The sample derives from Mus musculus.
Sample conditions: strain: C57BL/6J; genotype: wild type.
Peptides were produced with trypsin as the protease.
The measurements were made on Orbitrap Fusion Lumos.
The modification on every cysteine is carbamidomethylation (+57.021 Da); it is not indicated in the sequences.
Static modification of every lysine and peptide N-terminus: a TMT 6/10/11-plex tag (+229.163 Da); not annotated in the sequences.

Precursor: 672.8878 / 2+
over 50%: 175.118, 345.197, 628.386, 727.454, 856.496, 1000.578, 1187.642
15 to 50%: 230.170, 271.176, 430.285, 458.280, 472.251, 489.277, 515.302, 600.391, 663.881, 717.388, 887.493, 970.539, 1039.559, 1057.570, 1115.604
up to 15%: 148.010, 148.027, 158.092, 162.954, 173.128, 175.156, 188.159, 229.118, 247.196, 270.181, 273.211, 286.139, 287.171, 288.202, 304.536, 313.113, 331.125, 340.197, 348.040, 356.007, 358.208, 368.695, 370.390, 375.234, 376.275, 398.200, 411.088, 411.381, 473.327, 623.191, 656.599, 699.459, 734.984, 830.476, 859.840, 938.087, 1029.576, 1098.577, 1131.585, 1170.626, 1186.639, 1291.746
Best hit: DLGLVENSIR (0.99)
Formula: C55[13C]4H102N15[15N]O19
Mass error: -0.1 ppm
Intensity explained: 76%
Backbone bonds with an ion: 9 of 9
Source protein: NFX1-type zinc finger-containing protein 1 (Znfx1, Q8R151)
Protein's organism: Mus musculus
Neutral mass: 1343.761 Da
Residues the ladder does not order: none
Peak identities: 1000.58 = y9 | 628.39 = b4 | 345.20 = b1 | 727.45 = b5 | 175.12 = y1 | 856.50 = b6 | 887.49 = y8 | 489.28 = y4 | 230.17 = cleaved tag | 515.30 = b3 | 970.54 = b7 | 1057.57 = b8 | 458.28 = b2 | 600.39 = a4 | 430.29 = a2 | 663.88 = prec-H2O 2+ | 717.39 = y6 | 1039.56 = b8-H2O | 472.25 = y4-NH3 | 271.18 = y2-NH3 | 288.20 = y2 | 158.09 = y1-NH3 | 830.48 = y7 | 1029.58 = a8 | 229.12 = internal VE | 375.23 = y3 | 331.13 = internal ENS | 699.46 = a5 | 313.11 = internal ENS-H2O | 270.18 = internal GLV | 358.21 = y3-NH3